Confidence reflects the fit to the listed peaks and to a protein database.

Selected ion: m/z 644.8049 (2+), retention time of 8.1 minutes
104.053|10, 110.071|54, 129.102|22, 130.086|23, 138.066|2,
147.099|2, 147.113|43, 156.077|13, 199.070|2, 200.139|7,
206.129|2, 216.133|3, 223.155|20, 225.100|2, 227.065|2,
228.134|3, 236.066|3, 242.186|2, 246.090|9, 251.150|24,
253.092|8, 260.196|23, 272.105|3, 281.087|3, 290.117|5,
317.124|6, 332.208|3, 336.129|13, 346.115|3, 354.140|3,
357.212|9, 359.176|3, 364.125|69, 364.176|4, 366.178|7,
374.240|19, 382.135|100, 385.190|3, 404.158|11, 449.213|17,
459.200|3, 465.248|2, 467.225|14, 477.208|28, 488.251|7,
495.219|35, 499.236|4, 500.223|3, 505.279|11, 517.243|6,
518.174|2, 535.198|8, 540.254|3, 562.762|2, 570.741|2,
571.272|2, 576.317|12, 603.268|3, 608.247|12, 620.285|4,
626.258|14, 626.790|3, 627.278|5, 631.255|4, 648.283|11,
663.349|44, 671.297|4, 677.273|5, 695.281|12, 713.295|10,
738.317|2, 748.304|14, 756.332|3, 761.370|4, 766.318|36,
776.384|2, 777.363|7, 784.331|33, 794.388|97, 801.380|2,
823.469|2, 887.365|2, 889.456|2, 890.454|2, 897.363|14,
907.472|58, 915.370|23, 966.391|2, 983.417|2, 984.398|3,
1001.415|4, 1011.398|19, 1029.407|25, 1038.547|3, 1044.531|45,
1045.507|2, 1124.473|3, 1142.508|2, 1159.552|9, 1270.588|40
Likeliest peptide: EDHLMSAMNIK 0.99
Chemical formula: C53H89N15O18S2 | Monoisotopic mass: 1287.5951 Da | Share of listed intensity explained: 82% | Backbone bonds with an ion: 10 of 10 | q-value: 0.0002 | Order not fixed by the main ion series: none
Ions assigned: immonium M = 104.053, immonium H = 110.071, y(1)-H2O = 129.102, y(1)-NH3 = 130.086, y(1) = 147.113, internal NI-CO = 200.139, internal HL-CO = 223.155, internal DH-CO = 225.100, b(2)-H2O = 227.065, internal NI = 228.134, y(2)-H2O = 242.186, internal MN = 246.090, internal HL = 251.150, internal DH = 253.092, y(2) = 260.196, internal MSA-H2O = 272.105, internal MSA = 290.117, a(3) = 354.140, y(3)-NH3 = 357.212, internal MNI = 359.176, b(3)-H2O = 364.125, internal DHL = 366.178, y(3) = 374.240, b(3) = 382.135, internal SAMN = 404.158, a(4) = 467.225, b(4)-H2O = 477.208, y(4)-NH3 = 488.251, b(4) = 495.219, y(4) = 505.279, y(10)-H2O^2+ = 571.272, y(5) = 576.317, b(5)-H2O = 608.247, b(5) = 626.258, y(6) = 663.349, b(6)-H2O = 695.281, b(6) = 713.295, a(7) = 756.332, b(7)-H2O = 766.318, y(7)-H2O = 776.384, y(7)-NH3 = 777.363, b(7) = 784.331, y(7) = 794.388, y(8)-H2O = 889.456, y(8)-NH3 = 890.454, b(8)-H2O = 897.363, y(8) = 907.472, b(8) = 915.370, a(9) = 1001.415, b(9)-H2O = 1011.398, b(9) = 1029.407, y(9) = 1044.531, y(10) = 1159.552

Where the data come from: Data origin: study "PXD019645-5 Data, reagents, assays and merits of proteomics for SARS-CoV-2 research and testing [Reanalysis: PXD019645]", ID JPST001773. Proteins were cut into peptides with trypsin. Acquisition instrument: Orbitrap Fusion Lumos.